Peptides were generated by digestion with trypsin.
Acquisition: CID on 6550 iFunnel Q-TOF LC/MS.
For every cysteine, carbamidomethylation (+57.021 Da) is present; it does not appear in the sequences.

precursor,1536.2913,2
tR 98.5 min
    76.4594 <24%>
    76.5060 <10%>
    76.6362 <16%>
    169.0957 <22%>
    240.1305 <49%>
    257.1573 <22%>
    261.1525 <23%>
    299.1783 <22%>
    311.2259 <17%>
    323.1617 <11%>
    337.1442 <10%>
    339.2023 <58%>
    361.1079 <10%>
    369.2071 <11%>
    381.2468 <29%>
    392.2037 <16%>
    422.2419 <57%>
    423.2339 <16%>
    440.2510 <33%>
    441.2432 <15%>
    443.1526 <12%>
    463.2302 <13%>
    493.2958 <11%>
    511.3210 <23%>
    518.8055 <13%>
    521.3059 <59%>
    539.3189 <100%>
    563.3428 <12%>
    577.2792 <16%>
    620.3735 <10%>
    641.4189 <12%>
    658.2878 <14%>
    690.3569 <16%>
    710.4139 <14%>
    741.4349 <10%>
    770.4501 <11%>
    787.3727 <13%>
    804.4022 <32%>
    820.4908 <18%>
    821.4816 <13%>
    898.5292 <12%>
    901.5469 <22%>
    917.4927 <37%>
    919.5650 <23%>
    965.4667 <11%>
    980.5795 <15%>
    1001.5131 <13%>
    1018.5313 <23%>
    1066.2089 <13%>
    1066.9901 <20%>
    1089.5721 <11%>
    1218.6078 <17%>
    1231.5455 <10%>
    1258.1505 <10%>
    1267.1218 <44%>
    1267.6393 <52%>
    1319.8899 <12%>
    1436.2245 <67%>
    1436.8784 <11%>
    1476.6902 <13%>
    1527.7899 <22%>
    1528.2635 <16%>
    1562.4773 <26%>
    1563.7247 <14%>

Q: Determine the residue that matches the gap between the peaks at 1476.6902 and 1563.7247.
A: The two peaks differ by 87.0345; this matches serine (S), residue mass 87.0320.

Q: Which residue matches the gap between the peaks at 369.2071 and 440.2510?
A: They sit 71.0439 apart, and that matches alanine (A) (residue mass 71.0371).

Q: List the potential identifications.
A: TVPAAVPAIVFLSGGQSEEEATLNLNAMNK [99%]

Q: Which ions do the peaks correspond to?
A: 261.1525 y_2, 392.2037 y_3, 463.2302 y_4, 577.2792 y_5, 690.3569 y_6, 804.4022 y_7, 917.4927 y_8, 1018.5313 y_9, 1089.5721 y_10, 1218.6078 y_11, 1476.6902 y_13, 1563.7247 y_14, 1267.1218 y_24 2+, 1436.2245 y_28 2+, 369.2071 b_4, 440.2510 b_5, 539.3189 b_6, 820.4908 b_9, 919.5650 b_10, 787.3727 y_7-NH3, 1001.5131 y_9-NH3, 1258.1505 y_24-H2O 2+, 422.2419 b_5-H2O, 521.3059 b_6-H2O, 901.5469 b_10-H2O, 511.3210 a_6, 1527.7899 parent-NH3 2+, 169.0957 int(PA), 339.2023 int(VPAA), 381.2468 int(VPAI)

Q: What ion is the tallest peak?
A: The ion observed at m/z 539.3189 is b_6. It represents the first 6 residues (TVPAAV), charge 1+.

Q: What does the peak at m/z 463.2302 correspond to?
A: At m/z 463.2302: y_4, corresponding to the last 4 residues (AMNK), charge 1+.